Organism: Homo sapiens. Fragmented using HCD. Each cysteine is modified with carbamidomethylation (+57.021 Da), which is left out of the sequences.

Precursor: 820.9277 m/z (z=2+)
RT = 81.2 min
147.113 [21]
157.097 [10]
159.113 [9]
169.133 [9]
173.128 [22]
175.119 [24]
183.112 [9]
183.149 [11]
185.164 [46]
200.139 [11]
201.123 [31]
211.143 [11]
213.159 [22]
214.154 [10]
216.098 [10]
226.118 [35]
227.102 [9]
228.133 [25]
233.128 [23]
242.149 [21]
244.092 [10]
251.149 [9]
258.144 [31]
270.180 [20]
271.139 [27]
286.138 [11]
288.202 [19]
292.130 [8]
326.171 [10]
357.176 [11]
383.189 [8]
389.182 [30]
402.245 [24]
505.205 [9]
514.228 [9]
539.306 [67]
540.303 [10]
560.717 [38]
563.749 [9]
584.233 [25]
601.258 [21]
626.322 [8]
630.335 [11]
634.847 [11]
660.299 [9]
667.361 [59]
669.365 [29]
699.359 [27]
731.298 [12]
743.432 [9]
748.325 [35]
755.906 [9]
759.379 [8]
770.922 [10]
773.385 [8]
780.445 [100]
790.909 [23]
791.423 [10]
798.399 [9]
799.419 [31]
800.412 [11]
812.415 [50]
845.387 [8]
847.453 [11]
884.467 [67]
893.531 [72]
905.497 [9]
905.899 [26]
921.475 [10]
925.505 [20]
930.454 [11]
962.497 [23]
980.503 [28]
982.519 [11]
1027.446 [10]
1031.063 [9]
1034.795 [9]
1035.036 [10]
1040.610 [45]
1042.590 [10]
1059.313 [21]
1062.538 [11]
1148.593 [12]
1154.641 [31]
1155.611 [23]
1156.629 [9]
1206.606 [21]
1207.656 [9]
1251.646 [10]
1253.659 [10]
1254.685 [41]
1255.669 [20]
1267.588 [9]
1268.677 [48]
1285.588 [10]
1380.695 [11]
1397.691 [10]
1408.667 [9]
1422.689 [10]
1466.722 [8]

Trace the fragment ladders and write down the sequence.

The uncharged mass of the precursor at m/z 820.9277 (2+) is 1639.841 Da.

y ions in order from the C-terminus, measured from water plus a proton (19.018):
y1 175.119: +156.101 = R
y2 288.202: +113.083 = L/I
y3 402.245: +114.043 = N
y4 539.306: +137.061 = H
y5 667.361: +128.055 = Q
y6 780.445: +113.084 = L/I
y7 893.531: +113.086 = L/I
y8 1040.610: +147.079 = F
y9 1154.641: +114.031 = N
y10 1268.677: +114.036 = N
Whole peptide (MH+) minus the last y ion: 372.17 = perhaps W + W

Reading from the N-terminal end, the b series starts at a proton (1.007):
b ion 601.258: +600.251 = an open gap
b ion 748.325: +147.067 = F
b ion 1466.722: +718.397 = an open gap
From: last b ion; to: whole peptide (MH+ - H2O); difference: 156.12 = R

Reading, N- to C-terminus: {372.17}NNFLLQHNLR (unresolved stretches are given as masses). Any L could be I.

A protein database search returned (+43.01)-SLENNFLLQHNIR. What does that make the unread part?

- (+43.01)-SLE: calculated 372.164, observed 372.17
The whole peptide comes to 1639.843 Da, against 1639.841 measured.

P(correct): 0.99
Peak labels:
780.445	y6
893.531	y7
539.306	y4
667.361	y5
812.415	precursor-NH3++
1268.677	y10
1040.610	y8
748.325	b6
226.118	b2-H2O
1154.641	y9
699.359	y11++
584.233	b5-NH3
175.119	y1
402.245	y3
601.258	b5
288.202	y2
731.298	b6-NH3
357.176	internal LEN
634.847	y10++
1380.695	y11-NH3
1251.646	y10-NH3
505.205	internal ENNF
755.906	y12++
1466.722	b12
626.322	y10-NH3++